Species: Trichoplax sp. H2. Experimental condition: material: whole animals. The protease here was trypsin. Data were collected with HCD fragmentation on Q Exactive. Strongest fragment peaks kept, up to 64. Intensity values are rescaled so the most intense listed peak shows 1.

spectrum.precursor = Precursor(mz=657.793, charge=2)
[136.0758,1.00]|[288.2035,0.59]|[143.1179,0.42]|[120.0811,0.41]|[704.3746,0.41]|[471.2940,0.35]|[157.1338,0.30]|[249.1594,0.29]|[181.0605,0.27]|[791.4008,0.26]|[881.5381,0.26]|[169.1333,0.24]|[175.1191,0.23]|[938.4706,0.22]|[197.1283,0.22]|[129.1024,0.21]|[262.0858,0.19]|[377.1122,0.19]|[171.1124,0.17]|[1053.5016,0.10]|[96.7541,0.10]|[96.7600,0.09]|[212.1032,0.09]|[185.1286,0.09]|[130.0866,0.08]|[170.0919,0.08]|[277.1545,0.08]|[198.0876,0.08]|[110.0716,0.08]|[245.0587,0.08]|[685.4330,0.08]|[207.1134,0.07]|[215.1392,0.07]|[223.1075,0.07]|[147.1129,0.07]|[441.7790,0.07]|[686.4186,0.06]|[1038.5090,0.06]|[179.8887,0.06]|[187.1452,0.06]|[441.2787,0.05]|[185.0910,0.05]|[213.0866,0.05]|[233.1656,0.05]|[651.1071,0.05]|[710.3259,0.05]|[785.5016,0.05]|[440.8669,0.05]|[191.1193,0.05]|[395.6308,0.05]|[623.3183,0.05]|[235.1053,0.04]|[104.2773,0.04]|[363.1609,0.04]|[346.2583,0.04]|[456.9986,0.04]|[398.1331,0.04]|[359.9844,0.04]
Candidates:
  NM(+15.99)DFSPGFDIR - firm, 99%
Mods: oxidation on M2; Molecular formula: C57H83N15O19S; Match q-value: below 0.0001; Source protein: Methyltransferase domain-containing protein (TRIADDRAFT_56139, B3RXA4); Location: 72-82; Neutral mass: 1313.571 Da; Order taken from the database: N1-M2, P6-D9
Identified fragments: 288.2035 (y2) | 120.0811 (immonium F) | 704.3746 (y6) | 791.4008 (y7) | 175.1191 (y1) | 938.4706 (y8) | 262.0858 (b2) | 377.1122 (b3) | 1053.5016 (y9) | 198.0876 (b2-CH4SO) | 245.0587 (b2-NH3)